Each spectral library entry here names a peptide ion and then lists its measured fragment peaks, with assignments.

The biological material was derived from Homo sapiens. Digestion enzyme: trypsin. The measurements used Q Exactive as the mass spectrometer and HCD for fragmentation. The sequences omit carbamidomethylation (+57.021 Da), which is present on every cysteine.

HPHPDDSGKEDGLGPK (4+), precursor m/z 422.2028
102.055	9	imm(E)
110.071	100	imm(H)
127.086	5	internal GP-CO
129.102	100	y1-H2O
130.086	19	y1-NH3
136.076	70	?
138.066	4	?
147.113	31	y1
155.081	3	internal GP
166.061	12	?
172.595	9	?
173.092	11	?
175.119	8	?
185.091	5	internal PD-CO
186.124	9	internal GK
186.592	4	b3++
207.124	4	a2
209.307	6	?
213.086	10	internal PD
217.108	3	b2-H2O
223.108	4	?
235.119	73	b2
240.134	11	?
244.165	18	y2
272.171	4	?
292.632	14	b5++
301.187	29	y3
303.878	4	?
328.114	10	internal PDD
350.145	11	b6++
354.167	84	b3-H2O
363.187	13	?
369.174	4	?
372.178	18	b3
384.656	9	b7-H2O++
390.689	12	?
399.703	4	?
413.173	9	?
413.719	3	y8-NH3++
438.876	23	y13+++
450.742	8	y9++
453.208	4	?
453.542	4	?
471.292	17	y5
476.271	10	?
484.564	4	y14+++
487.261	10	?
494.259	13	y10++
551.771	9	y11++
584.305	4	?
585.306	12	?
586.318	26	y6
587.312	3	?
591.269	4	?
592.273	9	?
600.346	3	?
605.314	12	?
609.283	16	y12++
643.377	3	?
657.810	16	y13++
678.303	8	?
679.304	33	?
697.342	9	?
715.360	25	y7
Posterior probability: 99%

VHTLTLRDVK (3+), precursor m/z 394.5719
101.071	5	?
102.055	4	?
110.071	100	imm(H)
120.081	33	?
129.102	65	y1-H2O
130.086	35	y1-NH3
136.076	19	?
138.066	4	?
147.113	55	y1
164.118	8	?
166.061	39	?
174.055	8	?
175.119	13	?
177.102	5	?
187.144	40	internal TL-CO
195.087	5	?
209.140	20	a2
213.123	6	?
215.139	9	internal TL
220.108	25	?
222.656	5	?
228.171	9	y2-H2O
237.134	54	b2
239.114	14	internal HT
246.127	4	?
246.181	61	y2
288.202	4	?
295.147	4	?
298.139	7	?
322.187	6	?
338.182	4	b3
350.182	8	?
355.545	15	?
361.548	18	y9+++
374.234	7	?
410.227	51	?
411.223	6	?
419.232	39	?
425.730	10	?
459.761	21	b8-H2O++
468.766	20	b8++
473.290	11	y8++
478.275	4	?
486.266	7	internal TLRD
494.260	5	?
532.813	15	y9-H2O++
541.819	7	y9++
585.374	4	?
599.350	17	?
603.344	6	?
628.414	11	?
630.392	7	y5
682.387	8	?
700.397	64	?
710.383	8	?
713.428	4	y6-H2O
714.414	4	y6-NH3
731.440	42	y6
771.470	6	?
799.467	6	?
817.476	6	?
844.524	11	y7
945.569	9	y8
955.557	7	?
Posterior probability: 99%

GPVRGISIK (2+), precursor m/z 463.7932
102.055	4	?
103.054	3	?
110.071	7	?
116.071	3	?
120.081	76	?
127.087	7	a2
129.102	68	y1-H2O
130.086	67	y1-NH3
143.118	3	?
147.113	81	y1
155.081	8	b2
162.091	3	?
173.129	5	internal IS-CO
175.119	6	?
192.113	7	?
195.113	4	?
201.123	3	internal IS
207.113	9	?
216.134	4	?
220.108	5	?
231.124	4	?
248.174	3	?
260.197	10	y2
262.139	5	?
276.685	7	?
311.194	3	?
316.113	3	?
320.200	12	?
323.171	3	?
334.197	5	b7++
347.229	8	y3
362.239	3	?
366.178	4	?
367.737	5	?
376.742	12	?
410.251	9	b4
435.281	3	y8++
454.785	9	parent-H2O++
455.280	11	parent-NH3++
467.271	3	b5
509.308	3	?
517.334	4	y5
552.361	13	a6
580.356	18	b6
637.374	5	?
639.395	13	a7
649.377	45	b7-H2O
656.409	3	y6-NH3
667.387	92	b7
673.433	3	y6
690.330	3	?
691.334	10	?
722.468	4	?
726.385	3	?
734.465	6	?
750.462	7	?
752.476	100	a8
762.461	6	b8-H2O
772.502	4	y7
777.361	3	?
778.364	15	?
780.471	60	b8
797.497	8	?
798.486	8	?
Posterior probability: 99%

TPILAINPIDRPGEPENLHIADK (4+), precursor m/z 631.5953
110.071	14	imm(H)
129.102	8	y1-H2O
130.086	7	y1-NH3
133.043	12	?
147.113	9	y1
157.133	26	internal LA-CO
171.113	22	a2
183.113	5	?
183.149	28	internal PI-CO
185.128	24	internal LA
199.108	26	b2
199.180	12	internal IL-CO
211.144	20	internal PI
227.175	10	internal IL
228.134	10	internal IN
246.127	37	?
274.122	19	?
294.181	6	b3-H2O
298.212	12	internal ILA
299.171	7	internal AIN
312.192	24	b3
324.228	8	internal PIL
333.176	12	y3
343.143	10	?
395.265	8	internal PILA
425.275	13	b4
434.152	33	?
446.260	13	y4
456.226	5	?
478.302	5	b5-H2O
496.312	13	b5
518.774	10	y9++
583.319	13	y5
595.305	5	?
600.978	27	y16+++
606.332	5	y22++++
609.396	5	b6
620.314	5	?
627.977	6	?
638.993	9	y17+++
678.339	9	?
717.366	100	?
723.439	5	b7
734.882	5	?
738.382	7	y13++
765.387	8	?
795.897	11	y14++
796.397	14	y14++ isotope
810.446	8	y7
827.912	12	?
830.451	22	?
852.437	10	y15++
891.957	7	y16-H2O++
892.457	10	y16-NH3++
900.964	82	y16++
949.475	7	y17-NH3++
957.985	42	y17++
963.469	9	?
990.480	55	?
1014.528	11	y18++
1020.511	5	?
1036.541	8	y9
1050.045	13	y19++
1218.616	5	?
Posterior probability: 99%

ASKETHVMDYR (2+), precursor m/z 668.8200
102.378	1	?
110.072	1	imm(H)
129.102	30	?
131.081	2	a2
136.075	1	imm(Y)
158.092	1	y1-NH3
159.076	2	b2
175.119	6	y1
195.113	1	?
198.124	2	internal SK-H2O
206.092	1	?
216.134	7	internal SK
226.119	1	?
237.135	1	internal HV
239.114	2	internal TH
240.134	2	?
269.161	2	b3-H2O
287.171	3	b3
321.156	3	y2-NH3
338.181	100	y2
368.155	1	internal ETH
380.192	1	?
388.219	1	a4
398.203	8	b4-H2O
410.692	2	y6++
416.213	11	b4
453.209	3	y3
461.215	2	y7++
467.224	1	internal ETHV
483.201	4	internal HVMD
499.251	2	b5-H2O
516.732	2	y8-H2O++
517.264	4	b5
525.737	1	y8++
584.249	15	y4
589.784	9	y9++
595.320	1	?
624.297	1	y10-H2O++
626.325	4	a6
633.299	7	y10++
636.309	3	b6-H2O
651.307	1	?
654.319	7	b6
659.813	8	parent-H2O++
683.316	15	y5
713.289	2	?
725.393	3	a7
735.379	2	b7-H2O
753.387	9	b7
803.352	1	y6-NH3
820.375	25	y6
841.386	4	?
884.427	2	b8
903.412	2	y7-H2O
904.404	1	y7-NH3
921.423	34	y7
928.416	3	?
971.460	2	a9
981.445	5	b9-H2O
999.454	26	b9
1032.455	4	y8-H2O
1050.465	26	y8
1162.517	1	b10
1178.560	3	y9
Posterior probability: 99%